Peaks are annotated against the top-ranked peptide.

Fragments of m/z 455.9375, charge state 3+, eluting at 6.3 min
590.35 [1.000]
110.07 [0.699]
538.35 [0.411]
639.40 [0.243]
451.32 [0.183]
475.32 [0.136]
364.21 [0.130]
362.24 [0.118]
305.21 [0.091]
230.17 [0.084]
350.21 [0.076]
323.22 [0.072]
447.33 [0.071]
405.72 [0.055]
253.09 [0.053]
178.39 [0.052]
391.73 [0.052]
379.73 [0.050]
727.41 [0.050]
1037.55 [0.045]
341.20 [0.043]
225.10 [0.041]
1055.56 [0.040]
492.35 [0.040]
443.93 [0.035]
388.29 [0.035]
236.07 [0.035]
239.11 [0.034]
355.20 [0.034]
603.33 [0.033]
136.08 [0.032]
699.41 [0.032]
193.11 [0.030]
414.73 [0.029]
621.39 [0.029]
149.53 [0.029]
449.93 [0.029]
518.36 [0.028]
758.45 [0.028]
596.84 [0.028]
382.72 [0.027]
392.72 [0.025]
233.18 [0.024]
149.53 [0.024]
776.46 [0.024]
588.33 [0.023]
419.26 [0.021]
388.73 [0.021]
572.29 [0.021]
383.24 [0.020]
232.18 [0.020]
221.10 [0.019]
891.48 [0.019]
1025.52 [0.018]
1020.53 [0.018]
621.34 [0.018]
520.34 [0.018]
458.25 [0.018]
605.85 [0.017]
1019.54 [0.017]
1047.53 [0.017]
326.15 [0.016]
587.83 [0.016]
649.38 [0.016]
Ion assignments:
mz,ion
451.32,y1 +K(tmtpro)
538.35,y2 +S
639.40,y3 +T
776.46,y4 +H
388.73,y4(2+)
891.48,y5 +D
362.24,b1 +(tmtpro)-G
475.32,b2 +I
590.35,b3 +D
727.41,b4 +H
364.21,b4(2+)
414.73,b5(2+) +T
458.25,b6(2+) +S
520.34,y2-H2O
621.39,y3-H2O
758.45,y4-H2O
379.73,y4-H2O(2+)
355.20,b4-H2O(2+)
405.72,b5-H2O(2+)
447.33,a2
699.41,a4
449.93,p-H2O(3+)
221.10,HT-H2O internal
225.10,DH-CO internal
239.11,HT internal
253.09,DH internal
326.15,HTS internal
110.07,Imm-H
305.21,tag ion
Likeliest peptide: (tmtpro)-GIDHTSK(tmtpro) [very high]
Elemental formula: C47[13C]14H102N12[15N]4O18; Precursor error: -0.2 ppm; Intensity explained: 76%; Bond coverage: 6 of 6; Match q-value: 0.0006; Source protein: Large ribosomal subunit protein eL18B (RPL18B, P0CX50); Species: Saccharomyces cerevisiae; Residues whose order the peaks leave open: none

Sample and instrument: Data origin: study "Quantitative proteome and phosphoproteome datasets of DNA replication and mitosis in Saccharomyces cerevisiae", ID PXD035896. The analysed material came from Saccharomyces cerevisiae. Sample conditions: strain: W303; material: cells; genotype: wild type; medium: YEPD (yeast extract, peptone, glucose); method: TMT isobaric labelling. The peptides come from proteins digested with trypsin. The experiment used HCD for fragmentation.